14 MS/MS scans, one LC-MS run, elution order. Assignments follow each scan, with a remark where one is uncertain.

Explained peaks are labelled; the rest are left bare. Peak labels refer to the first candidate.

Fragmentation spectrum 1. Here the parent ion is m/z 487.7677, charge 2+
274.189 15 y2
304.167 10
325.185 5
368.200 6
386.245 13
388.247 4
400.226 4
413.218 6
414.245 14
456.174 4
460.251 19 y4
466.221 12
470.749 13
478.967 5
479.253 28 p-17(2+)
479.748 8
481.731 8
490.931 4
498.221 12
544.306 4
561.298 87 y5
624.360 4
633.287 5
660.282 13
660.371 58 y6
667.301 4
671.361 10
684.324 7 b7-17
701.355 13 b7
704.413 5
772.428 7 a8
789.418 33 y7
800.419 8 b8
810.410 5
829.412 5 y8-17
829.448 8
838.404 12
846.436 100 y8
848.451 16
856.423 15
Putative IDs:
1. KGEVTGEVR (prob. 0.99)
Elemental formula: C40H71N13O15
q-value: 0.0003

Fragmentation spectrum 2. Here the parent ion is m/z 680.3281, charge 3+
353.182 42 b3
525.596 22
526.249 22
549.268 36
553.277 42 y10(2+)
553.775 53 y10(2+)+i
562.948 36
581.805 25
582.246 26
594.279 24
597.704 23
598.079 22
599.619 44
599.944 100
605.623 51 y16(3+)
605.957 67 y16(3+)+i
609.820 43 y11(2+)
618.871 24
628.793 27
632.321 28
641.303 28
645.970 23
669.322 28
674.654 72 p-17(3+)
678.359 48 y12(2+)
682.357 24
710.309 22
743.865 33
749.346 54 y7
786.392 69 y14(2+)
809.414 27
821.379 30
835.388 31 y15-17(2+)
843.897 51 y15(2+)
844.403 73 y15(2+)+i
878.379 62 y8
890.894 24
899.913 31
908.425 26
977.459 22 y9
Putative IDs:
1. [Gln->pyro-Glu]-QIQDSEHIKVENSEQGSK (prob. 0.90)
Elemental formula: C84H135N25O34
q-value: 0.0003

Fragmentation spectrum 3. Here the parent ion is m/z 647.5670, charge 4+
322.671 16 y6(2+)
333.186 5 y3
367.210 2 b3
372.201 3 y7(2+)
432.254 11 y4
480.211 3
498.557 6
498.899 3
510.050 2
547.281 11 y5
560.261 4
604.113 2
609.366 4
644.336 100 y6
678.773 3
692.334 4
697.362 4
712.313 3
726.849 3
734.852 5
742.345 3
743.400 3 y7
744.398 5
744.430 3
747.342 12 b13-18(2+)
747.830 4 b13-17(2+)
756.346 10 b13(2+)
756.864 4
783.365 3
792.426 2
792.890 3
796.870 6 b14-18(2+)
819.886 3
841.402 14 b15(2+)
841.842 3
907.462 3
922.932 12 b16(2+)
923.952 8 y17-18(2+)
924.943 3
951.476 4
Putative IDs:
1. KTHIQDNHDGTYTVAYVPDVTGR (prob. 0.90)
Elemental formula: C112H171N33O38
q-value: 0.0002

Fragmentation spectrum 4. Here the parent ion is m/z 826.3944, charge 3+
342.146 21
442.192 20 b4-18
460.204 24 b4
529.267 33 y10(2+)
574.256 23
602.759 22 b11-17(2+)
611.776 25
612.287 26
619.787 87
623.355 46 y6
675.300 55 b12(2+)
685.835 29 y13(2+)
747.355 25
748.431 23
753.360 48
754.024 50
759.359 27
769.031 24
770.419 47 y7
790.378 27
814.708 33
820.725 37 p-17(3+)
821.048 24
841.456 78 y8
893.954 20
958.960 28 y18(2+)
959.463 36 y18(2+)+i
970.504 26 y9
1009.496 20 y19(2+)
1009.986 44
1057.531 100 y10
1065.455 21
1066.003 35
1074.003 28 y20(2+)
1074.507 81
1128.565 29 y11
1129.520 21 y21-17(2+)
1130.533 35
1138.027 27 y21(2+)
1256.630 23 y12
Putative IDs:
1. TTQETMDKTANQASEAFSGFGKK (prob. 0.99)
Elemental formula: C104H165N29O39S
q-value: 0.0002
Protein match: Adipogenesis regulatory factor (ADIRF, A0AC11CYD0)
Protein's organism: Ovis aries

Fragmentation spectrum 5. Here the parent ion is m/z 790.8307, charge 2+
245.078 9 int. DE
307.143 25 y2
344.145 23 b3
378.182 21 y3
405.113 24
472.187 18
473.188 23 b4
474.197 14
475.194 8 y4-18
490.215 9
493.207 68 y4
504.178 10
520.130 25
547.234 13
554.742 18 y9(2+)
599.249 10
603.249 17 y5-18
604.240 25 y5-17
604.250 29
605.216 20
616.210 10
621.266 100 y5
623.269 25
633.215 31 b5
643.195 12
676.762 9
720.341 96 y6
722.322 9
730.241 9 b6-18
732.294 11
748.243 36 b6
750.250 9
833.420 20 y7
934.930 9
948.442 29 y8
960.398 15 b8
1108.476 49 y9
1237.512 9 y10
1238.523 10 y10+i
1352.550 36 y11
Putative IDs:
1. DIDEC[Carbamidomethyl]DIVQDAC[Carbamidomethyl]K (prob. 0.99)
Elemental formula: C62H101N17O27S2
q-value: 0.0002

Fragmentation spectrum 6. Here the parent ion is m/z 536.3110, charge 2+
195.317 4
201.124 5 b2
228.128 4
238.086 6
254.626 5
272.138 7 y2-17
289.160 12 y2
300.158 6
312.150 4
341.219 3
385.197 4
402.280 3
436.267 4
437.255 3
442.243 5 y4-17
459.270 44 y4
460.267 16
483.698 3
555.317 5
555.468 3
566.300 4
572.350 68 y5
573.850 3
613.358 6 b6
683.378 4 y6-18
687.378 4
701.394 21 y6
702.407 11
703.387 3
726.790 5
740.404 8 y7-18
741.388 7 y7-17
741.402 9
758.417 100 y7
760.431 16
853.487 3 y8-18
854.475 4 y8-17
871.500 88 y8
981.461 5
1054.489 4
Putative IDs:
1. TVLGELGINR (prob. 0.99)
Elemental formula: C46H82N14O15
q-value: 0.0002

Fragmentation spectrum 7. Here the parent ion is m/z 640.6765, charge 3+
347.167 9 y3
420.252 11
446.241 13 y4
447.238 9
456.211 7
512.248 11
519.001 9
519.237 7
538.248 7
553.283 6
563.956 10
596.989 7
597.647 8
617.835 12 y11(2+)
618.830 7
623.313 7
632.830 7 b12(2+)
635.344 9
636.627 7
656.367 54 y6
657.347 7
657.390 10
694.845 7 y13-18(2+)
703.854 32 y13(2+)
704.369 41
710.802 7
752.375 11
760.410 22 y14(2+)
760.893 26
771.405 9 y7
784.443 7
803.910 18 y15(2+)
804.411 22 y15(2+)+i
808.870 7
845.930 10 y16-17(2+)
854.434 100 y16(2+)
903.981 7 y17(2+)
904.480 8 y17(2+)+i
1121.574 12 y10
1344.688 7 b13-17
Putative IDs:
1. LVTSIGDIVNHDPIVGDR (prob. 0.99)
Elemental formula: C83H138N24O28
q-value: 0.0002

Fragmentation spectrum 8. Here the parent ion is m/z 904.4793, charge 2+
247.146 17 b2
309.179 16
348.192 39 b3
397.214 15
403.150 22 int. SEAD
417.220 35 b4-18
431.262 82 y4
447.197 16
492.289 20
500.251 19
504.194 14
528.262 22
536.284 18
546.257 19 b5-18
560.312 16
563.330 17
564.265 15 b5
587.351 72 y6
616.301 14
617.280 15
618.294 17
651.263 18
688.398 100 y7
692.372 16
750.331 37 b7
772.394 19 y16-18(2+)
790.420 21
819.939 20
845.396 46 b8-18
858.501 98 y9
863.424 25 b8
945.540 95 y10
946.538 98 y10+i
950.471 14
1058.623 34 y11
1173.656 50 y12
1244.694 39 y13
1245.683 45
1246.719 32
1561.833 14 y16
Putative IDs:
1. VFTSEADLSGITGVGNLK (prob. 0.99)
Elemental formula: C79H130N20O28
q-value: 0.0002

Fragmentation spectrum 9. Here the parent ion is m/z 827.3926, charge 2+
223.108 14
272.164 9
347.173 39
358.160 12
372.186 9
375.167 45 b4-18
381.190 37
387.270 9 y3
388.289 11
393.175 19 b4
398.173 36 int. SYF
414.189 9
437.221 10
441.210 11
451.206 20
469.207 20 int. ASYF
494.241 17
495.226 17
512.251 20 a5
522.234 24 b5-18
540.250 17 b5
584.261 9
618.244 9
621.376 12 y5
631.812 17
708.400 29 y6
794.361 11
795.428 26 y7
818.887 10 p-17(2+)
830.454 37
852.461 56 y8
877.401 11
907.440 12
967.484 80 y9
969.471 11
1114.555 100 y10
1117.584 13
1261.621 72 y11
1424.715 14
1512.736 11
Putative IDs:
1. AASYFFDGSSYAIVR (prob. 0.90)
Elemental formula: C77H108N18O23
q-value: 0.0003

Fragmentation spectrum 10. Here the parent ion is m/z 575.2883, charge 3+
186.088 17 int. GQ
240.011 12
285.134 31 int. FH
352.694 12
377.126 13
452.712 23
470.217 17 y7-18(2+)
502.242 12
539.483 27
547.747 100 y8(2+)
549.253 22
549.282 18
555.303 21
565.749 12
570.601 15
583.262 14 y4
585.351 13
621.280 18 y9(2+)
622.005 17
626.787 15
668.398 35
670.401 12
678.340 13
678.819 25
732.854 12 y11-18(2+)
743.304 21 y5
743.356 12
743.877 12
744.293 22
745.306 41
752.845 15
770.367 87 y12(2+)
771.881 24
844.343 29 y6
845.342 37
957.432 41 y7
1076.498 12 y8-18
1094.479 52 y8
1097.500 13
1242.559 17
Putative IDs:
1. ALGQLFHITC[Carbamidomethyl]FTC[Carbamidomethyl]R (prob. 0.99)
Elemental formula: C76H118N22O20S2
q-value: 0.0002

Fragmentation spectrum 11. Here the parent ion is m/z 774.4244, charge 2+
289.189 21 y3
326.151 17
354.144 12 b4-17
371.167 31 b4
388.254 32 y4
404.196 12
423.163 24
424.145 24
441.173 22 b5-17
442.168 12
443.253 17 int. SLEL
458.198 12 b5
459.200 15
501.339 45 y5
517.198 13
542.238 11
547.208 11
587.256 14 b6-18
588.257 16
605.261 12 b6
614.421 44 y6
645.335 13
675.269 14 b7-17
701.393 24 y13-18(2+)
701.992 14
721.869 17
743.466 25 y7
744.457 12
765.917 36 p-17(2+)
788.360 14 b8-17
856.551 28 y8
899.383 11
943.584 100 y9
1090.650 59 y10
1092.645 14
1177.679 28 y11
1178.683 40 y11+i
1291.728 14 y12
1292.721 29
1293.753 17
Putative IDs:
1. AGQNSFSLELLVAAK (prob. 0.99)
Elemental formula: C69H114N18O22
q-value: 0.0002

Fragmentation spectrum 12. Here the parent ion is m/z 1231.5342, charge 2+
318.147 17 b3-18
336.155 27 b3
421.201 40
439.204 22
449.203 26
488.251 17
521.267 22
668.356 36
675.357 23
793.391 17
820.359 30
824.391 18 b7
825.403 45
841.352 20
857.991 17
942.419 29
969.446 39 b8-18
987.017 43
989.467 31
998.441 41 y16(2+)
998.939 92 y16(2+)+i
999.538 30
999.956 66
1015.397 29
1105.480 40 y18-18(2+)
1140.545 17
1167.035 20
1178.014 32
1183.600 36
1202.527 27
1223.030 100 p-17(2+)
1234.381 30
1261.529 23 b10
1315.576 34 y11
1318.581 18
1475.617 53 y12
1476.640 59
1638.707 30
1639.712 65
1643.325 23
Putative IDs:
1. FSTMPFLYC[Carbamidomethyl]NPGDIC[Carbamidomethyl]YYASR (prob. 0.90)
Elemental formula: C111H156N26O32S3
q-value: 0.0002

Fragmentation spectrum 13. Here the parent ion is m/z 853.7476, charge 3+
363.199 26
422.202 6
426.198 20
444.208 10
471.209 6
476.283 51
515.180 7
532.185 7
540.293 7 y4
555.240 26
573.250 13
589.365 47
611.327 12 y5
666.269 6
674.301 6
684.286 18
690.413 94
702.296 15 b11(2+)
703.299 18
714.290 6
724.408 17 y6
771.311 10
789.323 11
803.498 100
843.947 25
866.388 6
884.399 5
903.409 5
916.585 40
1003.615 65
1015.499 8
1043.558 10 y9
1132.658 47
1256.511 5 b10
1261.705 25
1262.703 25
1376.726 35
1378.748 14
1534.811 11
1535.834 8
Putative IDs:
1. LQEGYDHSYYFIATFIADHIR (prob. 0.90)
Elemental formula: C120H167N29O34
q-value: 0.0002
Probably co-isolated: GLGTDEESILTLLTSR (2+), giving 363.199 (y3), 444.208 (b5), 476.283 (y4), 573.250 (b6), 589.365 (y5), 690.413 (y6), 789.323 (b8), 803.498 (y7), 916.585 (y8), 1003.615 (y9), 1132.658 (y10), 1376.726 (y12)

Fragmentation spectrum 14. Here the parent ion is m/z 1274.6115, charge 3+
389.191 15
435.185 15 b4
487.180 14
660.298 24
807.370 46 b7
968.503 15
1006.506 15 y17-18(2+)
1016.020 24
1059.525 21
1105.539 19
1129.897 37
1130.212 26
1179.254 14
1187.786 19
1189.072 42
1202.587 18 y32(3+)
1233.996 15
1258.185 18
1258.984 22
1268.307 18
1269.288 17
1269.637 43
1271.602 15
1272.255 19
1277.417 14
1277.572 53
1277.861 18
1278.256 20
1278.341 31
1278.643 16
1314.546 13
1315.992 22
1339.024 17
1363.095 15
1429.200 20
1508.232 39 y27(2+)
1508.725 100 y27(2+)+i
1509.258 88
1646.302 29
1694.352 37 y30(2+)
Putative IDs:
1. ESAFPFQPGSVAEVC[Carbamidomethyl]VSFNETDLTIKLPDGYEFK (prob. 0.60)

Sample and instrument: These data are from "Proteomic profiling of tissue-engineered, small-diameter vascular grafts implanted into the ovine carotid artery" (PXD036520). Taxon: Ovis aries. The protein sample was treated with trypsin for digestion. Acquisition instrument: timsTOF Pro.